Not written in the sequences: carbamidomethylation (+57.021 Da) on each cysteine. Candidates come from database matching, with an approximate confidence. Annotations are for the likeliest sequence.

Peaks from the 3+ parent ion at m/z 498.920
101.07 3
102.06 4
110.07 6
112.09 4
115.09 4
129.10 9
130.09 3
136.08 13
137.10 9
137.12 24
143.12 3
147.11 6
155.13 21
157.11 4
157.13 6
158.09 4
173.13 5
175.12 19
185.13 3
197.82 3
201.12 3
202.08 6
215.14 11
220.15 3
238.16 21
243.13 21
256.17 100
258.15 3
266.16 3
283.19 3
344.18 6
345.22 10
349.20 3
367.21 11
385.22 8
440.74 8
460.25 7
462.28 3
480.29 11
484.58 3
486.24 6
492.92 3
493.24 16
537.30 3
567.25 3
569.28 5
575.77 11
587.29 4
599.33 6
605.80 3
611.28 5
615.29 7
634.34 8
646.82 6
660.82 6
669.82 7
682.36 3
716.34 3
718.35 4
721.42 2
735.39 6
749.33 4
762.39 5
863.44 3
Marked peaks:
y1+	175.12
y3+	345.22
y4+	460.25
y7++	440.74
y10++	605.80
y11++	669.82
b4+	486.24
b5+	615.29
b6+	716.34
b9++	575.77
b10++	611.28
b11++	660.82
y1-H2O+	157.11
y1-NH3+	158.09
y2-H2O+	256.17
y5-NH3+	599.33
y6-NH3+	762.39
y7-NH3+	863.44
b9-NH3++	567.25
a5+	587.29
parent-H2O+++	492.92
parent-NH3+++	493.24
imm(Q)	101.07
imm(E)	102.06
imm(R-NH3)	112.09
imm(Y)	136.08
Likeliest peptide: RQSNETYRDAVR [99%]
Mods: none
Theoretical neutral mass: 1493.7335 Da
Share of listed intensity explained: 50%
Backbone bonds with an ion: 9 of 11
Protein's organism: Homo sapiens
Precursor neutral mass: 1493.738 Da
Order taken from the database: S3-N4, Y7-R8

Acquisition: Sample origin: Homo sapiens. Sample details: strain: HEK293; material: cells; extract: total proteome; method: SILAC labelling; fraction: 12. Digestion was done with trypsin. For these spectra the fragmentation method was HCD.